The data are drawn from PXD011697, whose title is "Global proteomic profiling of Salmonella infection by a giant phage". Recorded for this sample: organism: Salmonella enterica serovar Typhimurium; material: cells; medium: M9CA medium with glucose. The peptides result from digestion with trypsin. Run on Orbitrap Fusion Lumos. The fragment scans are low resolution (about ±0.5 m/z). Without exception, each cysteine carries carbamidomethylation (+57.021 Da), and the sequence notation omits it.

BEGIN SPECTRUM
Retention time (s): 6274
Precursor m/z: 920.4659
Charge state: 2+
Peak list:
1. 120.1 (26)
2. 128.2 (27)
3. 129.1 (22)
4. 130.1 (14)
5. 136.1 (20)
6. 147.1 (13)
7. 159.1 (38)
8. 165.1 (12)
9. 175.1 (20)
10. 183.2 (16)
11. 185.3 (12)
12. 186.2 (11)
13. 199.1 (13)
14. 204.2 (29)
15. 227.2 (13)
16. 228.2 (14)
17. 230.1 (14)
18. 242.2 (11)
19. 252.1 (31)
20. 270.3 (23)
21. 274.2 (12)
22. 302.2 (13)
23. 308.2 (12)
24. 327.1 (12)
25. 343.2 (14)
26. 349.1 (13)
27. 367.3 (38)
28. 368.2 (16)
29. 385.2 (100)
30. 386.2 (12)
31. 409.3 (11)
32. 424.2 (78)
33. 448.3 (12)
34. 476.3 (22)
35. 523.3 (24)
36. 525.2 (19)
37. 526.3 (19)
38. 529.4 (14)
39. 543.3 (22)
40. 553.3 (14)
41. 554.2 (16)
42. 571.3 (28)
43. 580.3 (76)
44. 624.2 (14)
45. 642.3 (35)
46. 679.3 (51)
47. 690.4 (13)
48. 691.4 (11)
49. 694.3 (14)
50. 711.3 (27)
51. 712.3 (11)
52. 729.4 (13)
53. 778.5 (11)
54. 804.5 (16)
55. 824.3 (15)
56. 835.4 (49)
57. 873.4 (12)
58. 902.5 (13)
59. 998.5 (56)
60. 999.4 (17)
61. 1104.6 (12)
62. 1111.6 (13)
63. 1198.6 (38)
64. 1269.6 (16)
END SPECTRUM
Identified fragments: a1 at 128.2; imm Y at 136.1; y1 at 147.1; imm W at 159.1; y2 at 204.2; a2 at 242.2; b2-H2O at 252.1; b2 at 270.3; y3-H2O at 349.1; y3 at 367.3; b3 at 385.2; b3 13C at 386.2; y4 at 424.2; y5 at 523.3; a4 at 543.3; b4-H2O at 553.3; b4-NH3 at 554.2; b4 at 571.3; y6 at 580.3; b5-H2O at 624.2; b5 at 642.3; y7 at 679.3; b6-H2O at 711.3; b6 at 729.4; y8 at 778.5; b7-H2O at 824.3; y9 at 835.4; y10 at 998.5; y10 13C at 999.4; y11 at 1111.6; y12 at 1198.6; y13 at 1269.6
Ranked matches: {"[+42.0106]-LNDWASIYGVVGVGYGK": 0.50, "[+42.0106]-INDWASIYGVVGVGYGK": 0.20}
Leucine and isoleucine cannot be told apart here.
Neutral mass: 1838.917 Da